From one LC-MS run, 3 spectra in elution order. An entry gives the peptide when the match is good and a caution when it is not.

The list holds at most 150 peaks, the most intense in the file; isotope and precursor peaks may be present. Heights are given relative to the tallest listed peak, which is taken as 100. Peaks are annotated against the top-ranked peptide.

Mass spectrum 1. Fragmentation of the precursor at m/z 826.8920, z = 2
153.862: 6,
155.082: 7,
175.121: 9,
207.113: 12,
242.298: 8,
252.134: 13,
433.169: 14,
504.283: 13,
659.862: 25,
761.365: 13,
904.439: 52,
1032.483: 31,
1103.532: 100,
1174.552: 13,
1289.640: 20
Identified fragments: y1+ = 175.121 | a2+ = 207.113 | b4-H2O+ = 433.169 | y8+ = 904.439 | y9+ = 1032.483 | y10+ = 1103.532 | y12+ = 1289.640
Suggested sequence: FSESVAQSDVDEALR
Confidence: probable, 90%
Chemical formula: C69H109N19O28 | Matched intensity: 71% | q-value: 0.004 | Observed mass: 1651.769 Da

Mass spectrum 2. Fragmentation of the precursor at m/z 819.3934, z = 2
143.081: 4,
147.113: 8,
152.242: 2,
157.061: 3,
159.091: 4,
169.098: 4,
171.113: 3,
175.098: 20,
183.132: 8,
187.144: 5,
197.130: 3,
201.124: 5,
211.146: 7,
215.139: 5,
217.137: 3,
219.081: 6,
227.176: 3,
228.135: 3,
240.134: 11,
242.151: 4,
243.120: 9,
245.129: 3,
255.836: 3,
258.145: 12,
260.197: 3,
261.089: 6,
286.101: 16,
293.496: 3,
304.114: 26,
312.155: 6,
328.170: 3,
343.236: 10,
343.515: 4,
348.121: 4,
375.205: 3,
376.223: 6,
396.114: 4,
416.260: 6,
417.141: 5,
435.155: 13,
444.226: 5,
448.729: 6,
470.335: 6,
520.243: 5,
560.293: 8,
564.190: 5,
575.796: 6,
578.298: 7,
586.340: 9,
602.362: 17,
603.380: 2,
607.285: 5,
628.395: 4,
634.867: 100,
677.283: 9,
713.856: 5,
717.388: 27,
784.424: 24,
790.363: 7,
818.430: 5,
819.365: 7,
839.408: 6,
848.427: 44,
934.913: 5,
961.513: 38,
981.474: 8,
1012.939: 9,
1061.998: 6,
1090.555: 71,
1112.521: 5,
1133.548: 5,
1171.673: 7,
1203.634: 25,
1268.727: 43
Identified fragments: b2-H2O+ = 157.061 | b3-H2O+ = 286.101 | b3+ = 304.114 | SEM internal = 348.121 | y3+ = 416.260 | b4-H2O+ = 417.141 | b4+ = 435.155 | y5+ = 602.362 | b6+ = 677.283 | y6+ = 717.388 | b7+ = 790.363 | y7+ = 848.427 | y8+ = 961.513 | y9+ = 1090.555 | y10+ = 1203.634
Suggested sequence: SSEMIEIMDSVIQR
Confidence: secure, 99%
Chemical formula: C67H116N18O25S2 | Matched intensity: 39% | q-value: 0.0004 | Observed mass: 1636.772 Da

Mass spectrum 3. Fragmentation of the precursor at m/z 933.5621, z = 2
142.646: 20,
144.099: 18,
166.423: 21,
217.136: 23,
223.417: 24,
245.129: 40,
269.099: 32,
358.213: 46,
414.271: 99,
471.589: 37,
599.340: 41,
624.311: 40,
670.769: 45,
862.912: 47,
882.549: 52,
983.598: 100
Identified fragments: PF internal = 245.129 | IPF internal = 358.213 | y4+ = 414.271 | y6+ = 599.340 | y9+ = 882.549 | y10+ = 983.598
Suggested sequence: GIPFLIELTAIVGQPGLK
Confidence: uncertain, 60%
Observed mass: 1865.110 Da

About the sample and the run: Source species: Arabidopsis thaliana. GSrhino tag affinity purification on IgG magnetic beads from total protein extracts (some with DSP cross-linking or digitonin, or TAP), on-bead or in-solution Trypsin/Lys-C digestion, label-free LC-MS/MS on LTQ Orbitrap Velos or Q Exactive. The digestion used trypsin.